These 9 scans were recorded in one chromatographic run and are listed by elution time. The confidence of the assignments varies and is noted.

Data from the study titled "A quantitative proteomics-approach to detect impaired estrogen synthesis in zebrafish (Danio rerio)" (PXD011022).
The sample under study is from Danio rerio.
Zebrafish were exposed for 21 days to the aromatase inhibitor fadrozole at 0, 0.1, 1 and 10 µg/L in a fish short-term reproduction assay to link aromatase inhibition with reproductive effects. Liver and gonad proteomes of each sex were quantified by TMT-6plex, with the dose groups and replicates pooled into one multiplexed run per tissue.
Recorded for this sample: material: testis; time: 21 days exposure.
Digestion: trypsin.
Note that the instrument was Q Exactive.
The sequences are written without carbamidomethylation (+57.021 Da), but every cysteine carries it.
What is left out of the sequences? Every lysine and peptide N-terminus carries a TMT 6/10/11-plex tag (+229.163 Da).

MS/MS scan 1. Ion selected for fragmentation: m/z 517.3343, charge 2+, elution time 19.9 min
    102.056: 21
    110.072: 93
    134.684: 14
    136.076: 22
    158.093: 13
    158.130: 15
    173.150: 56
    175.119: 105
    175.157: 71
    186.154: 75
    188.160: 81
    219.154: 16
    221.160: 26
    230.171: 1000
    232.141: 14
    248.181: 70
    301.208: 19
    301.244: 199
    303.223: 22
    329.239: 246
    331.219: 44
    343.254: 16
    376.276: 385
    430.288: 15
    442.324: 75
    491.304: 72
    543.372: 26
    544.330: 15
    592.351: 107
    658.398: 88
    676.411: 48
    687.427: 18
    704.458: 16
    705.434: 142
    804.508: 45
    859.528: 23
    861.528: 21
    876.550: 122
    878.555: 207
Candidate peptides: unassigned

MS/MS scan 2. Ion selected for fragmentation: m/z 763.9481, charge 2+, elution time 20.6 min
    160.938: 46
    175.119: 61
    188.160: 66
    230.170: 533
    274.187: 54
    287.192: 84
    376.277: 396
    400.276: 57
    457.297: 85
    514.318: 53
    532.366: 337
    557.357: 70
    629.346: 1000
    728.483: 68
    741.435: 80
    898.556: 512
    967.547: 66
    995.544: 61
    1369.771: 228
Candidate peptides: no confident match

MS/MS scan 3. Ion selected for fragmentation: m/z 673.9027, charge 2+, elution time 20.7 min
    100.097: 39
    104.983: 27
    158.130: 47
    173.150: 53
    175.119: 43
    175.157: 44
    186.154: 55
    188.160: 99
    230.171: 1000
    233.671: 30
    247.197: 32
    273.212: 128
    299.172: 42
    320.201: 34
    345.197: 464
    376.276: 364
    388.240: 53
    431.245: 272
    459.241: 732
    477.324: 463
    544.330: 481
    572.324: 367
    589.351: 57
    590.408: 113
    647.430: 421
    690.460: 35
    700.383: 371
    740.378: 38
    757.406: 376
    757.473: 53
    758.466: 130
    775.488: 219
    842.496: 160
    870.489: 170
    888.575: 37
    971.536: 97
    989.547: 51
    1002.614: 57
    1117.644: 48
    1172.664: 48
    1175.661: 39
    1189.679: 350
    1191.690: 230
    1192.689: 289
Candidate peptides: none found

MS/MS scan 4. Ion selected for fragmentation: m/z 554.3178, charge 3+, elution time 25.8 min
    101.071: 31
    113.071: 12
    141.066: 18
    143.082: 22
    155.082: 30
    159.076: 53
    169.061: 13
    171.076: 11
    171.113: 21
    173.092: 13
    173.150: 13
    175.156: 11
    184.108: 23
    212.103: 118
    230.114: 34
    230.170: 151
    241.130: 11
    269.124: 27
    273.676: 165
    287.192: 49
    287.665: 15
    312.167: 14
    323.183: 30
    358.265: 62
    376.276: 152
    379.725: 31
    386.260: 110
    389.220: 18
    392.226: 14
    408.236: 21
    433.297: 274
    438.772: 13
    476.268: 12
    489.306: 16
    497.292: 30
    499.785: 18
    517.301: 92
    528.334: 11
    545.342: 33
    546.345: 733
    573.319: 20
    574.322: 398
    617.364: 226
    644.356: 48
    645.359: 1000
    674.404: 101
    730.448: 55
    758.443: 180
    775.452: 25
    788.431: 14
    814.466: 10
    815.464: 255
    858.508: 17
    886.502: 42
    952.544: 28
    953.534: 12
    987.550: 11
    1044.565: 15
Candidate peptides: no confident match

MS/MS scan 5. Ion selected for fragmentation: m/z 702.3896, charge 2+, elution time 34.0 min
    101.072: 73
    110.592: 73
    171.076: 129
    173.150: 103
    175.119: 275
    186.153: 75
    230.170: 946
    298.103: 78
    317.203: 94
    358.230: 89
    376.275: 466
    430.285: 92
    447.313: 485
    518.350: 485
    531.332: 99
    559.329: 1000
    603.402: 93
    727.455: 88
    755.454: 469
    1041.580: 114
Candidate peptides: no reliable match

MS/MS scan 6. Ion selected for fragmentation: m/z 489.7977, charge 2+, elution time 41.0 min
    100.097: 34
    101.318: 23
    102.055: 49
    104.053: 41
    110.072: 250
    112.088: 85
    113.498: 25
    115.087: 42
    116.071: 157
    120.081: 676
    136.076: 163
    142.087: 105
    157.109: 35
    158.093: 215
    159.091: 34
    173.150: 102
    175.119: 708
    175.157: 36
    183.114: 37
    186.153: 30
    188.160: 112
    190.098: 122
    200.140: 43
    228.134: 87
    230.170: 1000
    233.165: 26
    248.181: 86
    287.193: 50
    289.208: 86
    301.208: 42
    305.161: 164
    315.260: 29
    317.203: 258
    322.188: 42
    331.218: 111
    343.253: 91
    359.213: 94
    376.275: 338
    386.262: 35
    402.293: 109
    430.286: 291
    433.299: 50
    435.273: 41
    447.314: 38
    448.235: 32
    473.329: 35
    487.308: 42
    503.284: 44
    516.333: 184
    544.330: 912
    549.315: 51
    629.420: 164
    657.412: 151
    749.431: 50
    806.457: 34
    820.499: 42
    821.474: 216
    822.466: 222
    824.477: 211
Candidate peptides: unidentified

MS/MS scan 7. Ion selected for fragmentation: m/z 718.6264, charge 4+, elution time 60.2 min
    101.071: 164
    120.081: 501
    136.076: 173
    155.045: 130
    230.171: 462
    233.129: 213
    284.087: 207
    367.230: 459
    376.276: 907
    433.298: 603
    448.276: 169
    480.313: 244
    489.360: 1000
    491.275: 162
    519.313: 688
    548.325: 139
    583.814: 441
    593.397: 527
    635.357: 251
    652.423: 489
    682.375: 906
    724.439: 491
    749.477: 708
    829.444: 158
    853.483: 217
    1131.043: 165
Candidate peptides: {"HIIMEQGQEILQGDEGDPYLK": "99%"}
Ion assignments:
    101.071: 164 = imm Q
    120.081: 501 = unassigned
    136.076: 173 = imm Y
    155.045: 130 = unassigned
    230.171: 462 = tag ion
    233.129: 213 = unassigned
    284.087: 207 = unassigned
    367.230: 459 = b1
    376.276: 907 = y1
    433.298: 603 = unassigned
    448.276: 169 = unassigned
    480.313: 244 = b2
    489.360: 1000 = y2
    491.275: 162 = b6++
    519.313: 688 = unassigned
    548.325: 139 = unassigned
    583.814: 441 = b8++
    593.397: 527 = b3
    635.357: 251 = unassigned
    652.423: 489 = y3
    682.375: 906 = unassigned
    724.439: 491 = b4
    749.477: 708 = y4
    829.444: 158 = unassigned
    853.483: 217 = b5
    1131.043: 165 = y18-H2O++

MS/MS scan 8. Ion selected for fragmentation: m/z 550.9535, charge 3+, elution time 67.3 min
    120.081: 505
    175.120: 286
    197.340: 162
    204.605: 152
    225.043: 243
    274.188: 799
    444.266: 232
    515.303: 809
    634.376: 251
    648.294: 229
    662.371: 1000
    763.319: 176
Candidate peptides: {"DVAFLIDGSDDVR": "99%"}
Ion assignments:
    120.081: 505 = imm F
    175.120: 286 = y1
    197.340: 162 = unassigned
    204.605: 152 = unassigned
    225.043: 243 = unassigned
    274.188: 799 = y2
    444.266: 232 = b2
    515.303: 809 = b3
    634.376: 251 = a4
    648.294: 229 = y6
    662.371: 1000 = b4
    763.319: 176 = y7

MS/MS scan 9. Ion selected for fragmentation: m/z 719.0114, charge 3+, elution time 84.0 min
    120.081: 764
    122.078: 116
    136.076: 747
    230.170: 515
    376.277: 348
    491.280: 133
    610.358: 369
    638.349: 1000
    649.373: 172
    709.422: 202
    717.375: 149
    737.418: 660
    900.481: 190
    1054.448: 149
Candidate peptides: {"GFGFVYFDDNDSADK": "90%"}
Ion assignments:
    120.081: 764 = imm F
    122.078: 116 = unassigned
    136.076: 747 = imm Y
    230.170: 515 = tag ion
    376.277: 348 = y1
    491.280: 133 = b3
    610.358: 369 = a4
    638.349: 1000 = b4
    649.373: 172 = y4
    709.422: 202 = a5
    717.375: 149 = unassigned
    737.418: 660 = b5
    900.481: 190 = b6
    1054.448: 149 = unassigned